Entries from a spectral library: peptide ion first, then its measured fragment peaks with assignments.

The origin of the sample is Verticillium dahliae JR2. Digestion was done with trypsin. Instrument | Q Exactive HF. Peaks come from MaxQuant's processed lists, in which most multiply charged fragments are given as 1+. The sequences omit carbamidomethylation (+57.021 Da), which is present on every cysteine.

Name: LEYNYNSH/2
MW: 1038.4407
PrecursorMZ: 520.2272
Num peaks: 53
72.081 3
81.487 2
84.045 6 imm(E-H2O)
84.081 2
86.097 100 imm(L/I)
91.055 2
102.055 8 imm(E)
110.072 14 imm(H)
136.076 44 imm(Y)
152.107 2
156.077 38 y_1
167.056 3
175.119 6
197.128 4
215.117 3
215.139 84 a_2
225.098 10 y_2-H2O
232.827 2
233.093 2
239.095 2
243.108 32 y_2
243.134 46 b_2
246.181 2
247.107 8
250.119 3 int(YN-CO)
275.102 3
278.113 21 int(YN)
299.062 13
300.062 16
339.140 2 y_3-H2O
340.127 2 y_3-NH3
357.153 22 y_3
360.030 2
386.139 2
389.148 3
412.891 4
441.172 3
475.200 2
479.189 2 int(NYNS)
502.200 2 y_4-H2O
503.190 4 y_4-NH3
511.272 3
600.204 4
617.226 8 y_5-NH3
634.259 22 y_5
642.250 3
645.227 3
780.296 11 y_6-NH3
797.320 33 y_6
891.332 2
908.342 2
909.344 4 y_7-NH3
926.354 3 y_7
How sure: very strong

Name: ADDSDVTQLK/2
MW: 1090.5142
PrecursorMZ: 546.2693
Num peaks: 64
84.045 7 imm(Q-NH3)
84.081 34 imm(K-NH3)
86.097 43 imm(L/I)
110.072 14
115.050 5
115.087 13
120.081 11
129.102 39 y_1-H2O
130.086 18 y_1-NH3
136.075 20
141.066 57
147.113 41 y_1
155.081 8
157.061 12
157.134 37
159.077 53 a_2
171.077 7
173.092 6
174.086 5
175.071 7
175.119 17
185.057 26
185.128 18
187.072 59 b_2
202.082 72
203.066 17
212.104 6
230.113 22
231.061 12
244.165 18
257.125 7
260.197 21 y_2
294.180 15
295.138 4
300.081 5 int(DDS-H2O)
302.097 18 b_3
303.129 18
318.091 14 int(DDS)
326.143 6
329.180 6 int(VTQ)
365.217 18
370.244 6 y_3-H2O
371.229 6 y_3-NH3
388.254 17 y_3
395.214 12
407.229 5
425.213 15
436.735 4
489.304 55 y_4
496.251 4
532.281 7
570.275 5
578.328 12
588.371 31 y_5
619.330 5
643.318 5
692.368 15
703.396 31 y_6
733.330 5
772.404 6
789.426 100
890.459 13
905.455 40 y_8
1019.462 11
How sure: strong